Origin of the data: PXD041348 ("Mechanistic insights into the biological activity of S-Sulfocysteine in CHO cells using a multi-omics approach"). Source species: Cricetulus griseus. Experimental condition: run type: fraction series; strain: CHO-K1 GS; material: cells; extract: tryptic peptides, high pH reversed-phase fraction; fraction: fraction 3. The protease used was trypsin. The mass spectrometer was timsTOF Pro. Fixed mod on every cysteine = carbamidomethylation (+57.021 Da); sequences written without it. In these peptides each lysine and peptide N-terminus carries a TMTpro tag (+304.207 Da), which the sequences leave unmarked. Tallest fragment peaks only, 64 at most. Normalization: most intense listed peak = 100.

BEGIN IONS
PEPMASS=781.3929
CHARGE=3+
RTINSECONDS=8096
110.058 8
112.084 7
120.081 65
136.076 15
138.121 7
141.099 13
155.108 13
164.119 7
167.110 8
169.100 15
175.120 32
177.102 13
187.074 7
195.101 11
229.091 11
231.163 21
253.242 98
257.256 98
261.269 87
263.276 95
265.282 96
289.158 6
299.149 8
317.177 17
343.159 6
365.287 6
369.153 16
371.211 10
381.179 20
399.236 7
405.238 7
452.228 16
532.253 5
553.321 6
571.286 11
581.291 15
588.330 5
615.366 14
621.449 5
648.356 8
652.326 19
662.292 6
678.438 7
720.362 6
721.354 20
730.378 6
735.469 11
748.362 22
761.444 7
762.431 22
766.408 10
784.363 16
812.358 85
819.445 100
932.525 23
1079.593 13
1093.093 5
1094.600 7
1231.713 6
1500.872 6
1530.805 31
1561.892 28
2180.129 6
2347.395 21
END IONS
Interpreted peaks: 120.08 is Imm-F, 175.12 is y1, 229.09 is int(GGN), 381.18 is int(PPAD), 581.29 is b2, 588.33 is b3-CH4SO, 615.37 is y6, 652.33 is b3, 748.36 is b4-CH4SO, 762.43 is y7, 784.36 is a4, 812.36 is b4, 819.45 is y8, 932.53 is y9, 1079.59 is y10, 1530.81 is y15
Suggested sequence: M(+15.99)EACPPADAFIGFGGNVIR
Match confidence: 99%
Formula: C97[13C]7H161N25[15N]2O30S2 | Calculated mass: 2341.1520 Da | Precursor error: +2.1 ppm | Share of listed intensity explained: 35% | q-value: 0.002 | Observed mass: 2341.157 Da | Stretches of unproven order: M1-E2, P5-A9, G14-I18